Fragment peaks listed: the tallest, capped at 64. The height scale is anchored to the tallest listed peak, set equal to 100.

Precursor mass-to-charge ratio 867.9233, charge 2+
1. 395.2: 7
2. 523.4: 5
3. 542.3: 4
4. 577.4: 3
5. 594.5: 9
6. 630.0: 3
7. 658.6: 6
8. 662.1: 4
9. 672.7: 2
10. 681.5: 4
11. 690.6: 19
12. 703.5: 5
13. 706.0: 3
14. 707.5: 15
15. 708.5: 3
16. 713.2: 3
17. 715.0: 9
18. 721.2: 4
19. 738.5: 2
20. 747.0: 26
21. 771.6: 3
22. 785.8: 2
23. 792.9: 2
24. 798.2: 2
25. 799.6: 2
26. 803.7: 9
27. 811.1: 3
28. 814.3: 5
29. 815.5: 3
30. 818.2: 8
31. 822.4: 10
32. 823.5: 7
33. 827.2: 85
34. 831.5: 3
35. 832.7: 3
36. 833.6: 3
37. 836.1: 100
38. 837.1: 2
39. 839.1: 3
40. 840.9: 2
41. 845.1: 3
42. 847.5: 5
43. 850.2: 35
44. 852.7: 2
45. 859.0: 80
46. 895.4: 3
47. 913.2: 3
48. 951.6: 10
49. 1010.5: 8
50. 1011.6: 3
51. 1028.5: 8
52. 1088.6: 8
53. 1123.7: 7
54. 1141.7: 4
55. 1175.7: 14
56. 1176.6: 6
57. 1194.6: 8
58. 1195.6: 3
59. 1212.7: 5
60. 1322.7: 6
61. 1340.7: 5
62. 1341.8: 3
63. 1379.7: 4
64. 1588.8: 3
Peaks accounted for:
523.4,y4
542.3,b5-H2O
577.4,y5-NH3
594.5,y5
690.6,y12++
707.5,y6
708.5,y6 isotope
747.0,y13++
803.7,y14++
822.4,y7
859.0,precursor-H2O++
895.4,b8-H2O
951.6,y8
1010.5,b9-H2O
1011.6,b9-H2O isotope
1028.5,b9
1088.6,y9
1123.7,b10-H2O
1141.7,b10
1175.7,y10
1176.6,y10 isotope
1194.6,b11-H2O
1195.6,b11-H2O isotope
1212.7,b11
1340.7,b12
1341.8,b12 isotope
1379.7,y12
Possible sequences:
1. ELLGM[Oxidation]SHEDIAQTFK: 0.99
Mods: oxidation on M5 | Elemental formula: C75H119N19O26S | Calculated monoisotopic mass: 1733.8294 Da | Mass error: +1.5 ppm | Matched intensity: 45% | Backbone bonds with an ion: 11 of 14 | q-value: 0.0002 | Species: Staphylococcus aureus | Order not fixed by the main ion series: G4-M5, T13-K15

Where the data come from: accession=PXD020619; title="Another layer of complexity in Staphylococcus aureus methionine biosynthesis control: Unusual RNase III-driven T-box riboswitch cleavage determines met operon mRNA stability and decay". The sample comes from Staphylococcus aureus subsp. aureus str. Newman. Conditions of this sample: strain: Newman; material: cells; medium: chemically defined medium without methionine; treatment: methionine addition after methionine deprivation; dose: 10 mM methionine; time: 60 min after methionine addition; method: Orbitrap Elite, label-free. Proteolytic enzyme: trypsin. Precursors were fragmented using CID. Low-resolution MS/MS; allow 0.5 m/z on fragment masses.